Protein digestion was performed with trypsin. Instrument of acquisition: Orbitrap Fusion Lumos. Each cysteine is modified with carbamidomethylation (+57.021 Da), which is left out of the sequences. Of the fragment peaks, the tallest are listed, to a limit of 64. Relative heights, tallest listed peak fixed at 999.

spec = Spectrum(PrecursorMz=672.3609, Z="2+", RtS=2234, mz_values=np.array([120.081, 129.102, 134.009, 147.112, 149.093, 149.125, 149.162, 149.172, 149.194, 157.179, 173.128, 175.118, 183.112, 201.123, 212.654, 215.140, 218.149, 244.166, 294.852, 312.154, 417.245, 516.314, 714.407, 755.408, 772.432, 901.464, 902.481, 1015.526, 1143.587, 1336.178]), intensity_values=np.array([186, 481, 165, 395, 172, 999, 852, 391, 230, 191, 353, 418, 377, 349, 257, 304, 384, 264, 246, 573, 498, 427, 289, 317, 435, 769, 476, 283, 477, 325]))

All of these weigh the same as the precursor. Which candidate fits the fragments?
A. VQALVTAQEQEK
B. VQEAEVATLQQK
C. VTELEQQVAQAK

C
Looking at matched b and y ions, we get 1 for A, 2 for B and 8 for C.

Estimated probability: 0.99
Peak assignments: y1 = 147.112 | y2 = 218.149 | y4 = 417.245 | y5 = 516.314 | y7 = 772.432 | y8 = 901.464 | y10 = 1143.587 | b2 = 201.123 | y1-H2O = 129.102 | y7-NH3 = 755.408 | b2-H2O = 183.112 | b3-H2O = 312.154 | a2 = 173.128